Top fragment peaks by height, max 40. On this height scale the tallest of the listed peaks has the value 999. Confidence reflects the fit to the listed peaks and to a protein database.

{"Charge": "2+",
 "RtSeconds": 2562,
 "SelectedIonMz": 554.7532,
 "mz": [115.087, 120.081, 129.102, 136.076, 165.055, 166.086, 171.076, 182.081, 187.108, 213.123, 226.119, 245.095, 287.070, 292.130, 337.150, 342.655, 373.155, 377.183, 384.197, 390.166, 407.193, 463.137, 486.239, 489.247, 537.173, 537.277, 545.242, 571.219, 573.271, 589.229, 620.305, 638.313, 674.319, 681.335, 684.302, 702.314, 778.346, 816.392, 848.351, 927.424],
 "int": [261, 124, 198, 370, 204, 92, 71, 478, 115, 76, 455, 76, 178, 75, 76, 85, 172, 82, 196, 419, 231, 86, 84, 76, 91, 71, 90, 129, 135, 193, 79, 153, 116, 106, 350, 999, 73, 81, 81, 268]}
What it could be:
* IPM(ox)QSEPQY | 98%
PTMs: oxidation on M3
Chemical formula: C48H73N11O17S
Calculated monoisotopic mass: 1107.4907 Da
Error: +1.1 ppm
Share of listed intensity explained: 63%
Bonds covered: 4 of 8
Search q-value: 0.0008
Organism: Homo sapiens
Stretches of unproven order: I1-Q4, P7-Q8
Annotated peaks:
- 182.081: y1
- 407.193: y3
- 486.239: b4
- 573.271: b5
- 702.314: b6
- 927.424: b8
- 292.130: y2-H2O
- 390.166: y3-NH3
- 638.313: b6-CH4SO
- 684.302: b6-H2O
- 674.319: a6
- 226.119: internal PQ
- 245.095: internal PM(ox)
- 373.155: internal PM(ox)Q
- 589.229: internal PM(ox)QSE
- 136.076: imm(Y)

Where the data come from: Sample origin: Homo sapiens. Protease digestion: not performed. How were the spectra acquired? On Orbitrap Fusion Lumos, using HCD.